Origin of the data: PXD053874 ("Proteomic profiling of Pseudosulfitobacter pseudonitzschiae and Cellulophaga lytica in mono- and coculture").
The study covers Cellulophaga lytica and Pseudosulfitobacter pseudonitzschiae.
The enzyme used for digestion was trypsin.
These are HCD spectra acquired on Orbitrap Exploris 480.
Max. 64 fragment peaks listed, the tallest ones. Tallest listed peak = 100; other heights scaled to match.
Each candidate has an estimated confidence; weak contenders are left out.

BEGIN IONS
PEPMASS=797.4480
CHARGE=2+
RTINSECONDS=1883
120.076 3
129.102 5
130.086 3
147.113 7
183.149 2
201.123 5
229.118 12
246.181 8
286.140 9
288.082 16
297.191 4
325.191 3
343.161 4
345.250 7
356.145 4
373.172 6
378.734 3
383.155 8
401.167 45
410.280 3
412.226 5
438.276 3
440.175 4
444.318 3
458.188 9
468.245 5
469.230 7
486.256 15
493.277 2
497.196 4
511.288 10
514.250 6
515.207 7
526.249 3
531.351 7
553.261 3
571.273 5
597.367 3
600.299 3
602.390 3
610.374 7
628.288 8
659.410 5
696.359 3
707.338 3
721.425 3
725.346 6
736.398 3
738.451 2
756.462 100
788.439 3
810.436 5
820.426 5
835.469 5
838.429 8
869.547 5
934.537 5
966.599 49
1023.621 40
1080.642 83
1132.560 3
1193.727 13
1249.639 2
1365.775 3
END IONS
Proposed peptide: LDGDLGGPLPGASVVVK
Certainty: confident
Lower-ranked matches: none
Share of listed intensity explained: 85%; Neutral mass: 1592.881 Da; Peptide ends: one end was not made by the enzyme; Residues whose order the peaks leave open: L1-D2
Explained peaks: 756.462 is y8, 1080.642 is y12, 966.599 is y10, 401.167 is b4, 1023.621 is y11, 288.082 is int(DGD), 486.256 is a5, 1193.727 is y13, 229.118 is b2, 511.288 is int(PGASVV), 286.140 is b3, 838.429 is b9, 383.155 is b4-H2O, 246.181 is y2, 628.288 is b7, 531.351 is y5, 147.113 is y1, 345.250 is y3, 373.172 is a4, 725.346 is b8, 514.250 is b5, 571.273 is b6, 201.123 is a2, 659.410 is y7, 129.102 is y1-H2O, 810.436 is a9, 869.547 is y9, 820.426 is b9-H2O, 343.161 is int(GDLG), 600.299 is a7, 378.734 is y8^2, 707.338 is b8-H2O, 788.439 is prec-H2O^2, 553.261 is b6-H2O, 1365.775 is y15, 444.318 is y4, 597.367 is y13^2, 1132.560 is b13-H2O, 602.390 is y6, 130.086 is y1-NH3, 1249.639 is b14, 738.451 is y8-H2O